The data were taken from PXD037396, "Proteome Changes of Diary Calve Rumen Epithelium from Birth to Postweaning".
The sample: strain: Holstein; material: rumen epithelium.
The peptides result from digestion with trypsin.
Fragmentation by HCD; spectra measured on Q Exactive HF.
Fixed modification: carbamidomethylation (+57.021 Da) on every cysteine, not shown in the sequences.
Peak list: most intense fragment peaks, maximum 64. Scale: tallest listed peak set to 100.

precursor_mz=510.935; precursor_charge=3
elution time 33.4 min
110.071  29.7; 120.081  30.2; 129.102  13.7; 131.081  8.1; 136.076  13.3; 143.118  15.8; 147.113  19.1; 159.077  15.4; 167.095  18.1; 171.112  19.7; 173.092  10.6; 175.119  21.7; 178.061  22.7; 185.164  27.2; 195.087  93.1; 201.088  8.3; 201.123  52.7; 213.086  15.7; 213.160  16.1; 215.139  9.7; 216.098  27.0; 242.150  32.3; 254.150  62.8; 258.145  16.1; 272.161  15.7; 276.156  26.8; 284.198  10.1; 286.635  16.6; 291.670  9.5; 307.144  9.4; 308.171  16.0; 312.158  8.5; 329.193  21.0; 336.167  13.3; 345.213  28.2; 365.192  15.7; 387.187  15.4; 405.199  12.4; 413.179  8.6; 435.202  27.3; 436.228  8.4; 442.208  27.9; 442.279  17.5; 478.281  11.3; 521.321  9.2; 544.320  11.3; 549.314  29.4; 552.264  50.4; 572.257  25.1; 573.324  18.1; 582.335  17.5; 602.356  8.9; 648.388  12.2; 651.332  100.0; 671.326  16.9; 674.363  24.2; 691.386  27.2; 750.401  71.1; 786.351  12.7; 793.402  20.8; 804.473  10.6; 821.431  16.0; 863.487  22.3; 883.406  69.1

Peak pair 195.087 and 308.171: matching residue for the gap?
The step is 113.084; leucine or isoleucine (L/I) has residue mass 113.084 and matches it.

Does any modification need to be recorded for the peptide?
No modification to report.

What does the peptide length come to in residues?
Residues: 15.

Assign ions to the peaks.
y1 147.113
y2 307.144
y4 435.202
y5 572.257
y5(2+) 286.635
y6 671.326
y6(2+) 336.167
y7 786.351
y8 883.406
y8(2+) 442.208
b2 195.087
b3 308.171
b4 365.192
b5 478.281
b6 549.314
b7 648.388
y1-H2O 129.102
a2 167.095
a6 521.321
int. GIA 242.150
int. IGI 284.198
immonium H 110.071

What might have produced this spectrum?
GHIGIAVPDVHGACK
Conf.: 99%